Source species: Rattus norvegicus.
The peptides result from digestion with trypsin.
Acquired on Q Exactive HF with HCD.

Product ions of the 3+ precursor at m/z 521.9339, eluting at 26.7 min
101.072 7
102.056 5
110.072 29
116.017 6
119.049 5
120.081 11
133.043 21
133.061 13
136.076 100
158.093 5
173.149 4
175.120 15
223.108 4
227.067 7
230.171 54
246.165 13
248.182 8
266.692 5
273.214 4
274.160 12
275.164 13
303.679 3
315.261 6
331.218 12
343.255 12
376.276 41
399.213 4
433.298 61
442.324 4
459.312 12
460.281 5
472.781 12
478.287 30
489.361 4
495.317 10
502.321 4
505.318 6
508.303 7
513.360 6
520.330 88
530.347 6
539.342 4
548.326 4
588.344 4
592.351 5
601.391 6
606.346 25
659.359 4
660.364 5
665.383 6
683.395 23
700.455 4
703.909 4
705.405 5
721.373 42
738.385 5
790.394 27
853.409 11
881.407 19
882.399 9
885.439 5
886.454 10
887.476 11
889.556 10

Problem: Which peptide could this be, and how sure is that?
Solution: (+229.16)-TFQDC(+57.02)YSGK(+229.16)
Confidence: 0.99
Lower-ranked matches: none found

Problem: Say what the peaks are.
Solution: 101.072 (imm Q); 120.081 (imm F); 133.043 (imm C(cam)); 136.076 (imm Y); 230.171 (whole tag); 331.218 (b1); 376.276 (y1); 433.298 (y2); 460.281 (b2-H2O); 478.287 (b2); 502.321 (y3-H2O); 520.330 (y3); 606.346 (b3); 665.383 (y4-H2O); 683.395 (y4); 721.373 (b4); 853.409 (a5); 881.407 (b5)

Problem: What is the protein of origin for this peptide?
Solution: Enoyl-CoA hydratase, mitochondrial (Echs1, P14604), residues 107 to 115.

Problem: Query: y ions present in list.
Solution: y1, y2, y3 and y4.

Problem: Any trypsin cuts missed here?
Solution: No site was missed.